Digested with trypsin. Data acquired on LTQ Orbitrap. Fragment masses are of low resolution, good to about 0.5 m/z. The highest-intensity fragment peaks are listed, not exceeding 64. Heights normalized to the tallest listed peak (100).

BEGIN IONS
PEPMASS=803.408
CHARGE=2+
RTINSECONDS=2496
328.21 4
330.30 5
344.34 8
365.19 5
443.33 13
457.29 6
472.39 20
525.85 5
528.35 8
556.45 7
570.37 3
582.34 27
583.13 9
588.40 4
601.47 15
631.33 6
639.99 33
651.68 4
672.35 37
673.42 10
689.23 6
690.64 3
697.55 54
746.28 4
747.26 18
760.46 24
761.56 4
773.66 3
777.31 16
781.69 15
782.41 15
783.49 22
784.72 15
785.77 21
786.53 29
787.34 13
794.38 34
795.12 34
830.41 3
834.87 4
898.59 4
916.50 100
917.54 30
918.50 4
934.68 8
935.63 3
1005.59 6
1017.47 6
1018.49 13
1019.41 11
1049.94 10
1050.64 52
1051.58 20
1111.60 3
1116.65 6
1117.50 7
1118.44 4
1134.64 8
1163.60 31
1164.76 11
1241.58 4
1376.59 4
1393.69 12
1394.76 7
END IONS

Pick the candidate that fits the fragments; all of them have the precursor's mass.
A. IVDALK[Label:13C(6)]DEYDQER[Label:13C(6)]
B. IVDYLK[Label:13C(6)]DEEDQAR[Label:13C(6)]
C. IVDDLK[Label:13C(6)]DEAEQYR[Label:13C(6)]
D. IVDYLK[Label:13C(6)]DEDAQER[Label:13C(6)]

C, i.e. IVDDLK[Label:13C(6)]DEAEQYR[Label:13C(6)]. b and y ions with a match: 6 for A, 7 for B, 21 for C and 5 for D.

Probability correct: 0.99
Peaks accounted for: b3 = 328.21 | y2 = 344.34 | b4 = 443.33 | y3 = 472.39 | y8^2+ = 525.85 | a5 = 528.35 | b5 = 556.45 | y9^2+ = 582.34 | y4 = 601.47 | y10^2+ = 639.99 | y5 = 672.35 | y5 isotope = 673.42 | b6 = 690.64 | y11^2+ = 697.55 | y12^2+ = 747.26 | y6-H2O = 783.49 | precursor-H2O^2+ = 794.38 | y7-H2O = 898.59 | y7 = 916.50 | y7 isotope = 917.54 | b8 = 934.68 | b8 isotope = 935.63 | b9 = 1005.59 | y8 = 1050.64 | y8 isotope = 1051.58 | b10-H2O = 1116.65 | b10 = 1134.64 | y9 = 1163.60 | y9 isotope = 1164.76 | y11 = 1393.69 | y11 isotope = 1394.76